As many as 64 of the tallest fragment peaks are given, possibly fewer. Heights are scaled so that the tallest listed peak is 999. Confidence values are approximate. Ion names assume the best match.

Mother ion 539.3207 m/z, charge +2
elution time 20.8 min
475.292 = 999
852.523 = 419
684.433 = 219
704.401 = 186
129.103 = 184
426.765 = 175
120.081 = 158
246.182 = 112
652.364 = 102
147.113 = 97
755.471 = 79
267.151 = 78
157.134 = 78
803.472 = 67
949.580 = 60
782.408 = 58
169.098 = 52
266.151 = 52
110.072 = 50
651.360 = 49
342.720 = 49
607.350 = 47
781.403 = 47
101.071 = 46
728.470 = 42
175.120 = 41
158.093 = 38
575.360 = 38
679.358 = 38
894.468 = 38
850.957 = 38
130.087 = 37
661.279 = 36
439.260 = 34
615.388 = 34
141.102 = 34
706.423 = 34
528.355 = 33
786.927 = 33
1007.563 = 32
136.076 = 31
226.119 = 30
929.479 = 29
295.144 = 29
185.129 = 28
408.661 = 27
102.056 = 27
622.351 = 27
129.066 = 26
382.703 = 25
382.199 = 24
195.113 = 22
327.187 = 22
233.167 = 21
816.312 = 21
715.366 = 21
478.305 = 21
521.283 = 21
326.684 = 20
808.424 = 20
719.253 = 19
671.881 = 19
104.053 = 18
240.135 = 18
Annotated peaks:
  101.071 a2
  102.056 imm. E
  129.066 b2
  129.103 y1-H2O
  130.087 y1-NH3
  141.102 int AP-CO
  147.113 y1
  169.098 int AP
  195.113 int PP
  226.119 b3
  246.182 y2
  266.151 int APP
  342.720 y6^2+
  426.765 y8^2+
  439.260 int PLVE
  475.292 y9^2+
  478.305 int PAPLV
  575.360 int PPAPLV
  607.350 int PAPLVE
  684.433 y6
  755.471 y7
  852.523 y8
  949.580 y9
Possible peptides:
1) GAPPAPLVEVK (confidence 99%)
Molecular formula: C50H84N12O14 | Calculated monoisotopic mass: 1076.6230 Da | Precursor mass error: +3.6 ppm | Backbone bonds with an ion: 6 of 10 | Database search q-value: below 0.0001 | Protein's organism: Nitratidesulfovibrio vulgaris | Observed mass: 1076.627 Da
Further peaks fit a co-eluting peptide: M(+15.99)WVNNPELSPVGKK (3+), giving y5 528.355, y6 615.388, b5 661.279, y7 728.470

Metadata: Organisms in this study: Nitratidesulfovibrio vulgaris str. Hildenborough and Methanococcus maripaludis S2. Sample details: material: whole cells; medium: CCMA medium, anaerobic, 37 °C; time: stationary phase. The proteins underwent trypsin digestion. Measured on Orbitrap Exploris 480 (HCD).